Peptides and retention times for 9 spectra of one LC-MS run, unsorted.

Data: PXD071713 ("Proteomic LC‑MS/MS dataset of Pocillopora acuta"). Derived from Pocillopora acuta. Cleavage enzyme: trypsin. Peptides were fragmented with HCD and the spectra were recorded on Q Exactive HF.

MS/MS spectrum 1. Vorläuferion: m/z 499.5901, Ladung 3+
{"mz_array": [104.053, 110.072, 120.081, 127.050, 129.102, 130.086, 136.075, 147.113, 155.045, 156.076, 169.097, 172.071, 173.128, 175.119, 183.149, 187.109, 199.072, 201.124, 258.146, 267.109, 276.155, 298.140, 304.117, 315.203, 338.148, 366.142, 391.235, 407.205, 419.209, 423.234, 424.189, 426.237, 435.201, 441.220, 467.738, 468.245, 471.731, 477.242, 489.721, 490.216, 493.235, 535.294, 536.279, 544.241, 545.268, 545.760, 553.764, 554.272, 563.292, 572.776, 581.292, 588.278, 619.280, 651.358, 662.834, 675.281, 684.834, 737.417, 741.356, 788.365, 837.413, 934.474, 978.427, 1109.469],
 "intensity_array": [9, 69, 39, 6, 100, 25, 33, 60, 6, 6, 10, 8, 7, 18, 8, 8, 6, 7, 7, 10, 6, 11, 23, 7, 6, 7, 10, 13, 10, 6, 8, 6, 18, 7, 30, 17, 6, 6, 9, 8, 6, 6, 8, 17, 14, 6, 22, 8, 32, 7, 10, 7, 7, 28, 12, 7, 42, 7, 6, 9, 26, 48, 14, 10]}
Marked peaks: y1 +K (147.113), y3 +MI (391.235), y7 (837.413), y7++ (419.209), y8 +P (934.474), y8++ (467.738), y12++ (684.834), b4 (426.237), b5 +H (563.292), b10++ (553.764), b11++ +M (619.280), y1-H2O (129.102), y1-NH3 (130.086), a5 (535.294), internal-PA (169.097), internal-EH (267.109), internal-PAE (298.140), internal-AEH (338.148), internal-PAEH (435.201), internal-PPYAD (544.241), internal-PPYADM (675.281), imm(M) (104.053), imm(H) (110.072), imm(Y) (136.075)
Putative IDs:
1) KPAEHPPYADMIK | 0.99
Retention time: 22.0 min

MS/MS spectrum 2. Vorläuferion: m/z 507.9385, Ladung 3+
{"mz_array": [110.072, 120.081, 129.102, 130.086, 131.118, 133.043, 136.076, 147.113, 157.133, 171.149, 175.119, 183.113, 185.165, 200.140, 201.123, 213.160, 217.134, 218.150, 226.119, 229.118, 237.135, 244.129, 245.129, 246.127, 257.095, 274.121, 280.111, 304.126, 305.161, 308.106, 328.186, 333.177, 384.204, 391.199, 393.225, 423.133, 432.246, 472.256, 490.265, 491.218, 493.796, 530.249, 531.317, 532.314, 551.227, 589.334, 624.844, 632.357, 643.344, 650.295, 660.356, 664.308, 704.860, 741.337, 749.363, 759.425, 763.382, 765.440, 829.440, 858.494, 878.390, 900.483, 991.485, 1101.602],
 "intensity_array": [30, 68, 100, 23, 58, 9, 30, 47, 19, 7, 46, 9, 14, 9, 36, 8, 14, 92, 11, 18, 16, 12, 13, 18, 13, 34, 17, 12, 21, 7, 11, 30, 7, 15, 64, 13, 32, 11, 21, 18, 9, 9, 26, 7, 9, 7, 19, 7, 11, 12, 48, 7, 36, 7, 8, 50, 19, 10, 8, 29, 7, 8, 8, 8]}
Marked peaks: y1 +K (147.113), y2 +A (218.150), y3 +D (333.177), y4 +V (432.246), y5 +V (531.317), y6 +E (660.356), y7 +V (759.425), y8 +V (858.494), y9++ +K (493.796), y10 +D (1101.602), y11++ +F (624.844), y12++ +C(cam) (704.860), b2 +IC(cam) (274.121), b5 +FDK (664.308), b6 +V (763.382), b8 +VE (991.485), y1-H2O (129.102), y1-NH3 (130.086), y2-H2O (200.140), y2-NH3 (201.123), a2 (246.127), internal-VE (229.118), internal-DK (244.129), internal-C(cam)F-CO (280.111), internal-C(cam)F (308.106), internal-VVE (328.186), internal-FDK (391.199), internal-C(cam)FD (423.133), internal-FDKV (490.265), internal-C(cam)FDK (551.227), imm(F) (120.081), imm(C(cam)) (133.043)
Putative IDs:
1) IC(cam)FDKVVEVVDAK | 0.99
Retention time: 34.4 min

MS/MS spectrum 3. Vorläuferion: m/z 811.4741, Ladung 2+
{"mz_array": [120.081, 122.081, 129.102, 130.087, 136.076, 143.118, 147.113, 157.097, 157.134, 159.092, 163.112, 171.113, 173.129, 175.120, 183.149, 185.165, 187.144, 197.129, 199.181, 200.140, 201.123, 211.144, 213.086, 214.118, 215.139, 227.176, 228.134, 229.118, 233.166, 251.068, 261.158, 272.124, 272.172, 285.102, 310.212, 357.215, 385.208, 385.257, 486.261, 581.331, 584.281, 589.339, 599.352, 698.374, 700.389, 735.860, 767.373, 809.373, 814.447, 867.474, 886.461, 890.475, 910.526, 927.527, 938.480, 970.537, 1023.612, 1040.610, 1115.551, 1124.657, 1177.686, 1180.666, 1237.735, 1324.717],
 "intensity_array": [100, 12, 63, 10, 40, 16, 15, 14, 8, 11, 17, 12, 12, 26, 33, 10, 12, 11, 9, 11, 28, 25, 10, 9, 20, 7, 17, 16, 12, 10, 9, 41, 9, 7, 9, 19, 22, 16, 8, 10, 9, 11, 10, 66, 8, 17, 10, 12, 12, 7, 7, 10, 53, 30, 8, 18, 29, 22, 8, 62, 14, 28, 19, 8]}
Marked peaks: y1 +R (175.120), y6 (698.374), y8 +VL (910.526), y9 +L (1023.612), y10 +T (1124.657), y11 +I (1237.735), b2 +GV (157.097), b3 +D (272.124), b4 +I (385.208), b6-H2O (581.331), a2 (129.102), a4 (357.215), internal-LP-CO (183.149), internal-IT-CO (187.144), internal-IT-H2O (197.129), internal-II-CO (199.181), internal-DI-CO (201.123), internal-LP (211.144), internal-IT (215.139), internal-II (227.176), internal-DI (229.118), internal-VLP (310.212), imm(F) (120.081)
Putative IDs:
1) GVDIITLVLPAFAHR | 0.99
Retention time: 52.4 min

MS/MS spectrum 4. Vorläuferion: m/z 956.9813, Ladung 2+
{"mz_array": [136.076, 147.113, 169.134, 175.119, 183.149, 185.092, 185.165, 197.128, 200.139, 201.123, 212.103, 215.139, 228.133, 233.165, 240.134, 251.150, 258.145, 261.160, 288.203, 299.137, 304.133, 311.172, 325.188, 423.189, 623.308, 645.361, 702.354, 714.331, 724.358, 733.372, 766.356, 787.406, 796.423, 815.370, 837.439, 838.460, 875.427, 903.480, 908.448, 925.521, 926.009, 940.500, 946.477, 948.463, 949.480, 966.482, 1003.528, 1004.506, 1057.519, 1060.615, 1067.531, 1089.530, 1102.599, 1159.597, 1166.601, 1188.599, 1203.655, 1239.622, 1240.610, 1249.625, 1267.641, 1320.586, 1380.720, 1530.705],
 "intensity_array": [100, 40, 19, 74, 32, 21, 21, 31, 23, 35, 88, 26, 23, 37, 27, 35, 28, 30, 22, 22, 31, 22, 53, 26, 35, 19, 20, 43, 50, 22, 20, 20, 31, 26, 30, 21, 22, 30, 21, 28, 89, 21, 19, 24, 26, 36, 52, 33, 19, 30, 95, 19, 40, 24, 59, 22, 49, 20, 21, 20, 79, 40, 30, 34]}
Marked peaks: y1 +K (147.113), y3 +M(ox)E (423.189), y5 +SL (623.308), y6 +T (724.358), y7 +I (837.439), y8 +E (966.482), y9 +T (1067.531), y10 +V (1166.601), y11 +T (1267.641), y12 +L (1380.720), y14++ +PN (796.423), y2-H2O (258.145), y9-CH4SO (1003.528), y10-CH4SO (1102.599), y11-CH4SO (1203.655), y11-H2O (1249.625), y14-H2O++ (787.406), b3-H2O (304.133), precursor-NH3++ (948.463), internal-SPN (299.137), internal-PNL (325.188)
Putative IDs:
1) FSSPNLTVTEITSLM(ox)EK | 0.99
Retention time: 38.2 min

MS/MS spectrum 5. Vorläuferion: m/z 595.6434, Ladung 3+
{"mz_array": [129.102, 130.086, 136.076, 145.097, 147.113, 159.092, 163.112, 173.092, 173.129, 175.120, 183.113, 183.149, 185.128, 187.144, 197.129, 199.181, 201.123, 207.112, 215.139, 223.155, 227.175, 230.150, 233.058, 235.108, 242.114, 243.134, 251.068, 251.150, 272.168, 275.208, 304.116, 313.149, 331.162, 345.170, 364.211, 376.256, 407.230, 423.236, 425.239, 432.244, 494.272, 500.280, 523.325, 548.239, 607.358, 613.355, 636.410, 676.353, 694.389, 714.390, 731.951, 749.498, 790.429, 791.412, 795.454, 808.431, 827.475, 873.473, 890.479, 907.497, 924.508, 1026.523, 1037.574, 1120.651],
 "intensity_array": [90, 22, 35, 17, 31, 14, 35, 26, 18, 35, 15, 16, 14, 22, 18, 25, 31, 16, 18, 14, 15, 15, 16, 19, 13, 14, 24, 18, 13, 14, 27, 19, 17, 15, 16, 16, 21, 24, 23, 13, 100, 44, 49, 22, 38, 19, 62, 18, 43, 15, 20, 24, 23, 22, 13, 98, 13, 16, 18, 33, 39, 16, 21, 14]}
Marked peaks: y1 +R (175.120), y3 +TF (423.236), y4 +A (494.272), y5 +L (607.358), y6 +S (694.389), y7 +N (808.431), y8 +V (907.497), b2 +AT (173.092), b4 +SA (331.162), y7-H2O (790.429), y7-NH3 (791.412), y8-NH3 (890.479), b3-H2O (242.114), b4-H2O (313.149), a2 (145.097)
Putative IDs:
1) ATSAIEASFVNSLATFR | 0.99
Retention time: 45.4 min

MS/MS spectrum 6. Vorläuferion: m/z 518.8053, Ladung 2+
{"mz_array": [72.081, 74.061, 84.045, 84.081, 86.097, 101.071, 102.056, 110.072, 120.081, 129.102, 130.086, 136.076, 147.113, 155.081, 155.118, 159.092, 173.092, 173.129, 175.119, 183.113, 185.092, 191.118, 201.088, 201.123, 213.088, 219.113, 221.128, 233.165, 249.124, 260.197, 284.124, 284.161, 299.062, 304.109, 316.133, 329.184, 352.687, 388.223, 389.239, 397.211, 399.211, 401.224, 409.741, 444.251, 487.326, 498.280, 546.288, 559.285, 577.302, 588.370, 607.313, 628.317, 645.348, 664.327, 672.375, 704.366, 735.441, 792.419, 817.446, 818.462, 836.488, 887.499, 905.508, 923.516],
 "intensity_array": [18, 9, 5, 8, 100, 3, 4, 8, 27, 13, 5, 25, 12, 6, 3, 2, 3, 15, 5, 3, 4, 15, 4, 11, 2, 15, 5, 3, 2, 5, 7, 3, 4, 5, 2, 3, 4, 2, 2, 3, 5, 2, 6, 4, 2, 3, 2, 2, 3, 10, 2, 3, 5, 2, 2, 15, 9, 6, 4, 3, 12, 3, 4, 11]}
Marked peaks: y1 +K (147.113), y2 +L (260.197), y4 +NL (487.326), y5 +T (588.370), y6 +F (735.441), y7 +T (836.488), y8 +S (923.516), b2 +LS (201.123), b6 (664.327), y1-H2O (129.102), y1-NH3 (130.086), y7-H2O++ (409.741), y8-H2O (905.508), b2-H2O (183.113), b3-H2O (284.161), a2 (173.129), internal-TF-CO (221.128), internal-TF (249.124), internal-TNL (329.184), imm(T) (74.061), imm(K-NH3) (84.081), imm(L/I) (86.097), imm(F) (120.081)
Putative IDs:
1) LSTFTNLLK | 0.99
Probably co-isolated: AFLPSMLEK [z=2] - b2 (219.113), y3 (389.239), y5 (607.313), y6 (704.366), y7 (817.446)
Retention time: 35.6 min

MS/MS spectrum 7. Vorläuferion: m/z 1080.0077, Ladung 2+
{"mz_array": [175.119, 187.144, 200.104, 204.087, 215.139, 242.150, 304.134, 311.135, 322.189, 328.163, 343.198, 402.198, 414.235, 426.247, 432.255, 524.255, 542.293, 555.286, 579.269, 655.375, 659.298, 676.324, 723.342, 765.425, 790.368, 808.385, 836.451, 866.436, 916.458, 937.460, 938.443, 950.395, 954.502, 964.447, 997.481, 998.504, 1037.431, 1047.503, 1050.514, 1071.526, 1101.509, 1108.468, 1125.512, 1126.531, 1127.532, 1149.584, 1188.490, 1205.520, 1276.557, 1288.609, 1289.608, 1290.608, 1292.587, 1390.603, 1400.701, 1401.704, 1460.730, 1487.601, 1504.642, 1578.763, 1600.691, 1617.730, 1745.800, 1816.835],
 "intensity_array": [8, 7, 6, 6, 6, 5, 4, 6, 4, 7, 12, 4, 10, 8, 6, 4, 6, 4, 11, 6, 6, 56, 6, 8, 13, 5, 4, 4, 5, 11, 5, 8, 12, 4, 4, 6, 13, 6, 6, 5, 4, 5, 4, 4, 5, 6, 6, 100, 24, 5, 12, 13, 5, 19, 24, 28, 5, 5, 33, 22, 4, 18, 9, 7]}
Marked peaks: y1 +R (175.119), y2 +F (322.189), y4 +PC(cam) (579.269), y5 +P (676.324), y6 +N (790.368), y7 +C(cam) (950.395), y8 +S (1037.431), y9 +A (1108.468), y10 +P (1205.520), y11 +A (1276.557), y12 +N (1390.603), y13 +N (1504.642), y14 +L (1617.730), y15 +Q (1745.800), y16 +A (1816.835), b2 +TL (215.139), b3 +Q (343.198), b4 +A (414.235), b5 +Q (542.293), b6 +L (655.375), b9 +NNA (954.502), y5-NH3 (659.298), y10-NH3 (1188.490), y14-NH3 (1600.691), b8-NH3 (866.436), a2 (187.144), internal-QA (200.104), internal-LQ (242.150), internal-QAQ (328.163)
Putative IDs:
1) TLQAQLNNAPASC(cam)NPPC(cam)FR | 0.99
Retention time: 27.9 min

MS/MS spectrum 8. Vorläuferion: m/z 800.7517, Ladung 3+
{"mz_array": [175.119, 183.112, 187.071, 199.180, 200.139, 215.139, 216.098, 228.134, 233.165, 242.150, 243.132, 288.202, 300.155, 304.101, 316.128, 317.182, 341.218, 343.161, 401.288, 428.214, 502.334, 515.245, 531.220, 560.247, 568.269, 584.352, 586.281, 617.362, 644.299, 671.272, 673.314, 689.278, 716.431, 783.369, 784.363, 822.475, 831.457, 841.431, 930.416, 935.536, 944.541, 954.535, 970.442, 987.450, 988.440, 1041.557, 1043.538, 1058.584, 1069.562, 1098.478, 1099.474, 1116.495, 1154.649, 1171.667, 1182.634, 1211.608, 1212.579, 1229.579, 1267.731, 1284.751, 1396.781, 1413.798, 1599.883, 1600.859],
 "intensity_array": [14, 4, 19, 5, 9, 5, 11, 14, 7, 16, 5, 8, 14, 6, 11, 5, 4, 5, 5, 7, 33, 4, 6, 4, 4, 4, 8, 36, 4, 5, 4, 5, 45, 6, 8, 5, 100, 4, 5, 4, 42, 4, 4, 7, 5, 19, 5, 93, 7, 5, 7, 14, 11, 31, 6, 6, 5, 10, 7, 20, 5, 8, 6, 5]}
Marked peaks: y1 +R (175.119), y2 +L (288.202), y3 +I (401.288), y4 +T (502.334), y5 +D (617.362), y6 +V (716.431), y7 +D (831.457), y8 +L (944.541), y9 +N (1058.584), y10 +L (1171.667), y11 +L (1284.751), y12 +E (1413.798), y13 +W (1599.883), b2 +GE (187.071), b3 +L (300.155), b4 +Q (428.214), b5 +S (515.245), b6 +A (586.281), b7 +S (673.314), b9 +QW (987.450), b10 +E (1116.495), b11 +L (1229.579), y9-NH3 (1041.557), y10-NH3 (1154.649), y11-NH3 (1267.731), b6-H2O (568.269), b8-H2O (783.369), b10-H2O (1098.478), b10-NH3 (1099.474), internal-LN-CO (200.139), internal-TI (215.139), internal-QS (216.098), internal-LN (228.134), internal-LQ (242.150), internal-EL (243.132), internal-WE (316.128), internal-LLN (341.218), internal-NLD (343.161), internal-SQWE (531.220)
Putative IDs:
1) GELQSASQWELLNLDVDTILR | 0.99
Retention time: 53.9 min

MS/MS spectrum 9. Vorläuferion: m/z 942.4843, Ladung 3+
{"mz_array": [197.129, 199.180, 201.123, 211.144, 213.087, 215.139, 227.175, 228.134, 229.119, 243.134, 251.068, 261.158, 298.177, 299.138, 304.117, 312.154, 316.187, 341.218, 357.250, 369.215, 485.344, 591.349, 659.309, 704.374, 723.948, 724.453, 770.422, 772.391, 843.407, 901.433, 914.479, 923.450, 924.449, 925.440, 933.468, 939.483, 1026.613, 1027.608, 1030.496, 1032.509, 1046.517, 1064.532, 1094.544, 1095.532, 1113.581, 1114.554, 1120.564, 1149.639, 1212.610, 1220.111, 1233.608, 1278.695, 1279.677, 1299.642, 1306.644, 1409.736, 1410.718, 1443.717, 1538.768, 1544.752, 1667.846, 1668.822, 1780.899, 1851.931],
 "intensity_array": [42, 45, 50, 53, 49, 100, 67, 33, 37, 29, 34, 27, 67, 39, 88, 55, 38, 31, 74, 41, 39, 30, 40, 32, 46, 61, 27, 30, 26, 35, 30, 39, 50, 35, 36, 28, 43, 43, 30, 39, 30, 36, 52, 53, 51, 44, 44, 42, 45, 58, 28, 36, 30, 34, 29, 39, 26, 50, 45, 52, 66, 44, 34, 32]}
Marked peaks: y3 +PLK (357.250), y4 +K (485.344), y10 (1278.695), y11 +M (1409.736), y12 +E (1538.768), y13 +E (1667.846), y14 +L (1780.899), y15 +A (1851.931), y17++ +FE (1064.532), y20++ +PDV (1220.111), b2 +TL (215.139), b3 +T (316.187), b2-H2O (197.129), b3-H2O (298.177), b4-H2O (369.215), internal-PDV (312.154)
Putative IDs:
1) TLTAPDVFEALEEMEFEQFIKPLK | 0.99
Retention time: 59.4 min